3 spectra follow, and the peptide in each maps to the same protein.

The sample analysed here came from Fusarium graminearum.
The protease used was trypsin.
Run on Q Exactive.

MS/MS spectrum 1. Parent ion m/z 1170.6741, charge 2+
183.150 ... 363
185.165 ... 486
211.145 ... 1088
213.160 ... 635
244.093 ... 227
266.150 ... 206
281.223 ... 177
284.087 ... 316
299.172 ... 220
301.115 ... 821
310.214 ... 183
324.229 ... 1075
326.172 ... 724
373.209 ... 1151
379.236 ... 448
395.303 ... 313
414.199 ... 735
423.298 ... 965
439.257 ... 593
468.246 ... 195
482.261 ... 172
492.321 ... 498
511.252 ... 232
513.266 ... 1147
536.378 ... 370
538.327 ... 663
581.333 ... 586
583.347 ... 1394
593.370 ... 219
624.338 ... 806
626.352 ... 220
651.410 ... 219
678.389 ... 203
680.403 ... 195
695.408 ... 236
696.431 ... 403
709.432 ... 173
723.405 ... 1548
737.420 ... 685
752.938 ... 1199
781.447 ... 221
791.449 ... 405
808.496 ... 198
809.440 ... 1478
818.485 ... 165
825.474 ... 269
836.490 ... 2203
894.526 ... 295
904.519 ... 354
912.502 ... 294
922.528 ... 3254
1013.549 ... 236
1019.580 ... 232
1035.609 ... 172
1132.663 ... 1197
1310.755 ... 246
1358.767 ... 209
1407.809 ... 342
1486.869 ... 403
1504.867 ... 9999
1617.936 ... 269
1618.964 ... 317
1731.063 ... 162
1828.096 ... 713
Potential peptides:
1. VLGQDPLIPPALLTSEIPLPEK (0.99)
Peaks accounted for: internal-PL-CO = 183.150 | a2 = 185.165 | internal-PL = 211.145 | b2 = 213.160 | internal-QD = 244.093 | internal-PPA = 266.150 | internal-LGQ = 299.172 | internal-GQD = 301.115 | internal-PLI = 324.229 | internal-DPL = 326.172 | y3 = 373.209 | internal-IPPA = 379.236 | internal-LGQD = 414.199 | internal-DPLI = 439.257 | internal-PPALL = 492.321 | b5 = 513.266 | y5 = 583.347 | internal-PPALLT = 593.370 | y13-H2O++ = 695.408 | y6 = 696.431 | b7 = 723.405 | y14++ = 752.938 | a8 = 808.496 | b8-H2O = 818.485 | y7 = 825.474 | b8 = 836.490 | y8 = 912.502 | y9 = 1013.549 | y12 = 1310.755 | y13 = 1407.809 | y14-H2O = 1486.869 | y14 = 1504.867 | y15 = 1617.936 | y17 = 1828.096

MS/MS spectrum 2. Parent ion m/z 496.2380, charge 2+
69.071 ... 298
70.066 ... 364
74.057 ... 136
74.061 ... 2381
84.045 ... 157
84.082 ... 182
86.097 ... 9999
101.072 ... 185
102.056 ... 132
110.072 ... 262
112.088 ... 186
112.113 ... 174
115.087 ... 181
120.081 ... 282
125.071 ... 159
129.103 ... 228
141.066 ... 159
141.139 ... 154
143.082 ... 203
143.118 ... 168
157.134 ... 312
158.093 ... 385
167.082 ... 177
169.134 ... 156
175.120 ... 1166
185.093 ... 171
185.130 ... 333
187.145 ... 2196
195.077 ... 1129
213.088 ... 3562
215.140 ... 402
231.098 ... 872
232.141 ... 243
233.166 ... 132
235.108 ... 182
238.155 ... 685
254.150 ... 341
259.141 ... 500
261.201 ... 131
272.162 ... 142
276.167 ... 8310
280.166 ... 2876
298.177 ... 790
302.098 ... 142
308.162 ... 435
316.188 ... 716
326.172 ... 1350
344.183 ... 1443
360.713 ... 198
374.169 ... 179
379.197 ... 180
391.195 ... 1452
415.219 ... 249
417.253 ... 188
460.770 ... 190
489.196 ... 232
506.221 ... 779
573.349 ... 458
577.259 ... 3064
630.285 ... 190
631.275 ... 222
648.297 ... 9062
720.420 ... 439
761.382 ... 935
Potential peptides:
1. (+42.01)-STIAADDTR (0.99)
Peaks accounted for: imm T = 74.061 | imm L/I = 86.097 | a1 = 102.056 | imm R-NH3 = 112.088 | internal-AA-CO = 115.087 | internal-AA = 143.082 | internal-IA-CO = 157.134 | y1-NH3 = 158.093 | y1 = 175.120 | internal-IA = 185.130 | internal-TI-CO = 187.145 | b2-H2O = 213.088 | internal-TI = 215.140 | b2 = 231.098 | y2-NH3 = 259.141 | y2 = 276.167 | internal-ADD = 302.098 | a3 = 316.188 | b3-H2O = 326.172 | b3 = 344.183 | y3-NH3 = 374.169 | y3 = 391.195 | b4 = 415.219 | y4-NH3 = 489.196 | y4 = 506.221 | y5 = 577.259 | y6-H2O = 630.285 | y6-NH3 = 631.275 | y6 = 648.297 | y7 = 761.382

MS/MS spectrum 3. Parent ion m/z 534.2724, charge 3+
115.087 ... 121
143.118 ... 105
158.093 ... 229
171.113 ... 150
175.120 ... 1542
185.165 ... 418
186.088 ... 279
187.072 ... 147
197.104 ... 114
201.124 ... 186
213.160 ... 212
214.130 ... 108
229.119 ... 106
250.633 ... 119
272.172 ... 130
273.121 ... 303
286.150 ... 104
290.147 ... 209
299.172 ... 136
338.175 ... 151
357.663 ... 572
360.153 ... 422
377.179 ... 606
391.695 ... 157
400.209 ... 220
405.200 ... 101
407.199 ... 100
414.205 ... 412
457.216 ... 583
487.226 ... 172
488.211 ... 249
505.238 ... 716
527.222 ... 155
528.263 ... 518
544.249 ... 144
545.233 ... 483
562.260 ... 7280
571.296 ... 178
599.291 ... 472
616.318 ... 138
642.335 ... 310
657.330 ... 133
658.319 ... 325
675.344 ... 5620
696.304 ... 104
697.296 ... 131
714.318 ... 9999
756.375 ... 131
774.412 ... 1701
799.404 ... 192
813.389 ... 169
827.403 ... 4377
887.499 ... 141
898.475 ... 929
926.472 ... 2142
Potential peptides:
1. GRQDAADIVLGQSDR (0.99)
Peaks accounted for: internal-LG-CO = 143.118 | y1-NH3 = 158.093 | internal-LG = 171.113 | y1 = 175.120 | internal-IV-CO = 185.165 | internal-GQ = 186.088 | internal-DA = 187.072 | b2-NH3 = 197.104 | internal-DI-CO = 201.124 | internal-IV = 213.160 | b2 = 214.130 | internal-DI = 229.119 | y2-NH3 = 273.121 | y2 = 290.147 | internal-LGQ = 299.172 | y6++ = 338.175 | b7++ = 357.663 | y3-NH3 = 360.153 | y3 = 377.179 | b8-H2O++ = 405.200 | b8++ = 414.205 | b4 = 457.216 | y4-H2O = 487.226 | y4-NH3 = 488.211 | y4 = 505.238 | y5-H2O = 544.249 | y5-NH3 = 545.233 | y5 = 562.260 | a6 = 571.296 | b6 = 599.291 | y6-H2O = 657.330 | y6-NH3 = 658.319 | y6 = 675.344 | b7-H2O = 696.304 | b7-NH3 = 697.296 | b7 = 714.318 | y7 = 774.412 | a8 = 799.404 | b8 = 827.403 | y8 = 887.499 | a9 = 898.475 | b9 = 926.472

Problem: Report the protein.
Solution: Phospho-2-dehydro-3-deoxyheptonate aldolase (FUG_LOCUS829, A0A4E9D1C3, Gibberella zeae).

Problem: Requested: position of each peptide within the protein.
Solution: STIAADDTR (2-10), VLGQDPLIPPALLTSEIPLPEK (11-32), GRQDAADIVLGQSDR (40-54).

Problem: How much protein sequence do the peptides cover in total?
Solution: Coverage 13% (46/358 residues).